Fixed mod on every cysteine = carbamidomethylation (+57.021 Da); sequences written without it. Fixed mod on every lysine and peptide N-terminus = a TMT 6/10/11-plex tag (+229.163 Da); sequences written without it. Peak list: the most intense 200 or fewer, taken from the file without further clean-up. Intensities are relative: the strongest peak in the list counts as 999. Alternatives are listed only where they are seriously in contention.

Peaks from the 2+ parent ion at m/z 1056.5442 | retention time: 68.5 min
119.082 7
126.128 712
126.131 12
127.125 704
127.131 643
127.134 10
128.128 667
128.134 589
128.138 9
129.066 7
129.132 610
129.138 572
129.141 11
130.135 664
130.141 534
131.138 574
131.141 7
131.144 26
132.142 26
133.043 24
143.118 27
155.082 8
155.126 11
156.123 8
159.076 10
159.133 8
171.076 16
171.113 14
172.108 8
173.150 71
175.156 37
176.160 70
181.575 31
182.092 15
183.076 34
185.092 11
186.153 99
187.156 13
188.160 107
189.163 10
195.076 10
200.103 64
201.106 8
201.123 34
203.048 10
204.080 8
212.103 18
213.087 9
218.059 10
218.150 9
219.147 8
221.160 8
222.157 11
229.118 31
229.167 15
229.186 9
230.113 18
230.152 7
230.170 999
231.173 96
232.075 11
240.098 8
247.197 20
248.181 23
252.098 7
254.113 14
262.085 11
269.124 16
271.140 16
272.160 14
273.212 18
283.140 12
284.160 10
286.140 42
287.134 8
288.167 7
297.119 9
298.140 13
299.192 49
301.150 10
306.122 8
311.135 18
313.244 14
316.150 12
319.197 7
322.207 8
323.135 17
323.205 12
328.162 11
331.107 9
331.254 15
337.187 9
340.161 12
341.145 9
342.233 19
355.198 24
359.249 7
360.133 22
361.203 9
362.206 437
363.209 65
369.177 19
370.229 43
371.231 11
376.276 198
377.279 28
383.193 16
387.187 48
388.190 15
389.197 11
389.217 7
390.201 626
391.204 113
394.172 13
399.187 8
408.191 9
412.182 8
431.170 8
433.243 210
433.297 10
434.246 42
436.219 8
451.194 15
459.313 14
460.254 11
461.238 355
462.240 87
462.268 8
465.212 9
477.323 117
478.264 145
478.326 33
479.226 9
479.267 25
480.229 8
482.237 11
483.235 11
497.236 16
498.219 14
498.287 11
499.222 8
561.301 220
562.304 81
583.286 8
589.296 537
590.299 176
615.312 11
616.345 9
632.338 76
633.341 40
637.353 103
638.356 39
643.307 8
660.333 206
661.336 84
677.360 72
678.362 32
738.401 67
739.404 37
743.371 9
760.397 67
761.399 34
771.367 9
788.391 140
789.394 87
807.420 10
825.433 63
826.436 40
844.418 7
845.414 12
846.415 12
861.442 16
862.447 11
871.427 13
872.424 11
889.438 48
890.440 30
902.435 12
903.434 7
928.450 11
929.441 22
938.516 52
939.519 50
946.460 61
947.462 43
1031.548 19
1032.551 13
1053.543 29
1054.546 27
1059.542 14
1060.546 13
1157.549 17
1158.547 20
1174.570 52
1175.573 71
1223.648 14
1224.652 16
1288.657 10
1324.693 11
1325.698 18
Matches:
#1 CAQAQTGIDLSTCTK, probability 99%
PTMs: only the fixed ones
Molecular formula: C81[13C]8H152N22[15N]2O30S2
Calculated monoisotopic mass: 2111.0757 Da
Backbone bonds with an ion: 14 of 14
Protein match: Cell cycle and apoptosis regulator protein 2 (Ccar2, Q8VDP4)
Organism: Mus musculus
Order not fixed by the main ion series: none
Marked peaks: {"230.170": "intact tag", "126.128": "reporter", "127.125": "reporter", "128.128": "reporter", "130.135": "reporter", "127.131": "reporter", "390.201": "b1", "129.132": "reporter", "128.134": "reporter", "131.138": "reporter", "129.138": "reporter", "589.296": "b3", "130.141": "reporter", "362.206": "a1", "461.238": "b2", "561.301": "a3", "433.243": "a2", "660.333": "b4", "376.276": "y1", "590.299": "b3 M+1", "788.391": "b5", "477.323": "y2", "391.204": "b1 M+1", "637.353": "y3", "231.173": "intact tag M+1", "462.240": "b2 M+1", "789.394": "b5 M+1", "661.336": "b4 M+1", "562.304": "a3 M+1", "632.338": "a4", "1175.573": "b9 M+1", "738.401": "y4", "760.397": "a5", "363.209": "a1 M+1", "200.103": "internal-AQ", "825.433": "y5", "946.460": "b7", "1174.570": "b9", "938.516": "y6", "939.519": "y6 M+1", "387.187": "internal-TGID", "889.438": "b6", "947.462": "b7 M+1", "434.246": "a2 M+1", "286.140": "internal-GID", "633.341": "a4 M+1", "826.436": "y5 M+1", "638.356": "y3 M+1", "739.404": "y4 M+1", "761.399": "a5 M+1", "201.123": "internal-LS", "478.326": "y2 M+1", "229.118": "internal-ID", "890.440": "b6 M+1", "1053.543": "y7", "377.279": "y1 M+1", "1054.546": "y7 M+1", "143.118": "internal-GI-CO", "131.144": "reporter", "132.142": "reporter M+1", "133.043": "C(cam) immonium", "929.441": "b7-NH3", "1158.547": "b9-NH3 M+1", "1031.548": "a8", "230.113": "internal-QT", "212.103": "internal-QT-H2O", "1157.549": "b9-NH3", "861.442": "a6", "271.140": "internal-AQA", "269.124": "internal-QTG-H2O", "1224.652": "y9 M+1", "388.190": "internal-TGID M+1", "459.313": "y2-H2O", "1223.648": "y9", "272.160": "internal-TGI", "1059.542": "b8", "171.113": "internal-GI", "871.427": "b6-H2O", "1032.551": "a8 M+1", "298.140": "internal-DLS-H2O", "1060.546": "b8 M+1", "126.131": "reporter", "283.140": "internal-AQT-H2O", "316.150": "internal-DLS", "328.162": "internal-QAQ", "129.141": "reporter", "928.450": "b7-H2O", "862.447": "a6 M+1", "1324.693": "y10", "872.424": "b6-H2O M+1", "262.085": "internal-TC", "301.150": "internal-AQT", "127.134": "reporter", "159.076": "internal-TG", "807.420": "y5-H2O", "128.138": "reporter", "771.367": "b5-NH3", "643.307": "b4-NH3", "201.106": "internal-AQ M+1", "172.108": "internal-AQ-CO", "287.134": "internal-QTG", "359.249": "y1-NH3", "131.141": "reporter"}

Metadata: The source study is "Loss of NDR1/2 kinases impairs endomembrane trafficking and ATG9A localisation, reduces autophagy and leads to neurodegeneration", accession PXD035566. The sample was prepared from Mus musculus. Experimental condition: strain: C57BL/6J background; material: hippocampus; time: postnatal day 20; extract: total proteome (phospho-enrichment flow-through), high-pH reversed-phase fraction; tmt mix: 5 control and 5 Ndr1/2 double knockout hippocampi; fraction: high-pH fraction 4. Proteolysis: trypsin. Spectra were acquired by HCD fragmentation; the instrument was Orbitrap Eclipse.